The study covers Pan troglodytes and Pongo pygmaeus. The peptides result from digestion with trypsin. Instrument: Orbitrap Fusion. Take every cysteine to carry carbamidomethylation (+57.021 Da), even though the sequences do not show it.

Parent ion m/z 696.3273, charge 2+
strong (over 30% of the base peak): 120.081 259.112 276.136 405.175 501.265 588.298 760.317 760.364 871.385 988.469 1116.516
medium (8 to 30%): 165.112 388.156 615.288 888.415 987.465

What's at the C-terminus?
Lysine, K.

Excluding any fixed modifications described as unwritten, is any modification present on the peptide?
No, none.

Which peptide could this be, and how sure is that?
FQEVQGDSPQEK
ID confidence: firm

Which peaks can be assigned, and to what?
{"1116.516": "b10", "120.081": "imm F", "276.136": "b2", "501.265": "y4", "871.385": "y8-NH3", "588.298": "y5", "259.112": "b2-NH3", "405.175": "b3", "388.156": "b3-NH3", "615.288": "b5-NH3", "888.415": "y8", "987.465": "y9"}

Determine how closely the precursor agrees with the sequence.
We calculate m/z 696.3255, so the error is +2.6 ppm.